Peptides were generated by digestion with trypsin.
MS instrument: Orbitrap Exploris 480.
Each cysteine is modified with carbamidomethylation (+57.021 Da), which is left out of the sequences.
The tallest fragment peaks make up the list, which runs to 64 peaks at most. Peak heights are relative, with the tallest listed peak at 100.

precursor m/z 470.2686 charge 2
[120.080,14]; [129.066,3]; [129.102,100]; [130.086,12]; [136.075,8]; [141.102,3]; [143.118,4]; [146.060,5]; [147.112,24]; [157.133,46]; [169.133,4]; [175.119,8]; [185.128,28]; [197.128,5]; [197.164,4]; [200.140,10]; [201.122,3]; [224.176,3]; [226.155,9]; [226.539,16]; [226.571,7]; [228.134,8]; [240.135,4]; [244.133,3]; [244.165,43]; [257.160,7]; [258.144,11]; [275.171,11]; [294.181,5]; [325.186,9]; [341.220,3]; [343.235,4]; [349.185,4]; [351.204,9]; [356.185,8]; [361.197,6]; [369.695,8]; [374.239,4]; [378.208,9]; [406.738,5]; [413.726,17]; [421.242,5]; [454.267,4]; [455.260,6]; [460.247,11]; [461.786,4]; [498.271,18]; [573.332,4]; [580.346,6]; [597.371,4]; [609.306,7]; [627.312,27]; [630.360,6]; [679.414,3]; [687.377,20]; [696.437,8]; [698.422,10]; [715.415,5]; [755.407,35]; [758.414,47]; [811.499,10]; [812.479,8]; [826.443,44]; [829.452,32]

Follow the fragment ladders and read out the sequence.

Taking the precursor at m/z 470.2686 with its charge of 2+, we get a neutral mass of 938.523 Da.

From the C-terminus, the y series, with water plus one proton (19.018) as its origin:
y1 147.112: +128.094 = K
y2 294.181: +147.069 = F
y3 351.204: +57.023 = G
y4 498.271: +147.067 = F
y5 627.312: +129.041 = E
y6 755.407: +128.095 = K
y7 826.443: +71.036 = A
Delta (MH+ - last y): 113.09 = L/I

So the match is IAKEFGFK, and its mass works out to 938.523 Da. Note that the steps do not separate L from I.

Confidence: secure, 99%
Identified fragments: y1-H2O 129.102 | a2 157.133 | y7 826.443 | y6 755.407 | b2 185.128 | y5 627.312 | y1 147.112 | y4 498.271 | y7(2+) 413.726 | immonium F 120.080 | y1-NH3 130.086 | y6(2+) 378.208 | y3 351.204 | y6-NH3(2+) 369.695 | y5-H2O 609.306 | y2 294.181
Apparently also in the isolation window: KLNLQVPK, charge 2, m/z 470.30; its peaks: y2 244.165 | y3 343.235 | b5 597.371 | b6 696.437 | y6 698.422 | y7 811.499